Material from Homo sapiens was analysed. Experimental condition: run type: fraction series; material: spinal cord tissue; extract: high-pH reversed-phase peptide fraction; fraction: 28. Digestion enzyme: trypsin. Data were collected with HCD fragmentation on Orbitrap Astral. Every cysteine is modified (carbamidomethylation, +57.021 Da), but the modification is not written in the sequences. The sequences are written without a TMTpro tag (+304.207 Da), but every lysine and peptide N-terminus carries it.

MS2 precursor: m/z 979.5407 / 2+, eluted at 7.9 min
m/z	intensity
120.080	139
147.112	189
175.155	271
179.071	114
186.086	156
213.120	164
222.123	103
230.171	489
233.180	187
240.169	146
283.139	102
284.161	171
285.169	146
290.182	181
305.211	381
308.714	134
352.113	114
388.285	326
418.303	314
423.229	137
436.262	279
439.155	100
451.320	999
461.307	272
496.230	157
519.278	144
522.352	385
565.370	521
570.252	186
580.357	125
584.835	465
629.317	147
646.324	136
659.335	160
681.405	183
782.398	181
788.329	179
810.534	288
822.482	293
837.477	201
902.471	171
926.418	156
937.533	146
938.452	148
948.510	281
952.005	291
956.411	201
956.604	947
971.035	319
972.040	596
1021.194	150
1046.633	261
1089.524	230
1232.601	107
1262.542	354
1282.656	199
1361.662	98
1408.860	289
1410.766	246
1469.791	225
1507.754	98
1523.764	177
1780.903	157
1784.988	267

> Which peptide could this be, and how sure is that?
IFGQSGAGNNWAK
Estimated confidence: secure, 99%

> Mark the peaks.
mz,ion
120.08,F immonium
186.09,internal GAG
418.30,b1
451.32,y1
522.35,y2
565.37,b2
822.48,y4
837.48,b5
948.51,b7-NH3
971.04,precursor-NH3++
1507.75,b12
1523.76,y12-NH3

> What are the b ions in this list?
b1, b2, b5 and b12.

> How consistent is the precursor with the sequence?
The m/z should be 979.5406 in theory, so the error is +0.1 ppm.